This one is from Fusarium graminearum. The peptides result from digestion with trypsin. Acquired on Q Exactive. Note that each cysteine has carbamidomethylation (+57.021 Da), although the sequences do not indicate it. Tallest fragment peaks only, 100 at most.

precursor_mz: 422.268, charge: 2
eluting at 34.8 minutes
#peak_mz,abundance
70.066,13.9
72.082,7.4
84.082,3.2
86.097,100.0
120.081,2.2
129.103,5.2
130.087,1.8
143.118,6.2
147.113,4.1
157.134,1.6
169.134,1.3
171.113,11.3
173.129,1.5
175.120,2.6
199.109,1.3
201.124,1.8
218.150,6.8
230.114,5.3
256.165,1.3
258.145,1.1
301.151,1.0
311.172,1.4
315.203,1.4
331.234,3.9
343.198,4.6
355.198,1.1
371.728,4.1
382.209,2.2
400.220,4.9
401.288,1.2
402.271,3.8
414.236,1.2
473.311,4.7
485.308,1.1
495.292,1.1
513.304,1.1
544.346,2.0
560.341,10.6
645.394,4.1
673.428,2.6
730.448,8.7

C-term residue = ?
Lysine, written K.

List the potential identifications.
LGLSAAIAK (99%)

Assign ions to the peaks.
L/I immonium 86.10
b2 171.11
y6 560.34
y8 730.45
y2 218.15
a2 143.12
internal-SAA 230.11
y1-18 129.10
y5 473.31
internal-LSAA 343.20
y1 147.11
y3 331.23
y4 402.27
K-17 immonium 84.08
y7 673.43
y2-17 201.12
y1-17 130.09
internal-AAI 256.17
internal-GLS 258.15
a6 485.31
b6 513.30
b6-18 495.29

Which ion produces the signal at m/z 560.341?
The peak at m/z 560.341 is assigned to y6, which represents the last 6 residues (SAAIAK), charge 1+.

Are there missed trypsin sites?
None present.

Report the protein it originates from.
DUF3074 domain-containing protein (FUG_LOCUS257887, A0A2H3FTC4, Gibberella zeae), residues 279 to 287.

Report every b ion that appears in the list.
b2 and b6.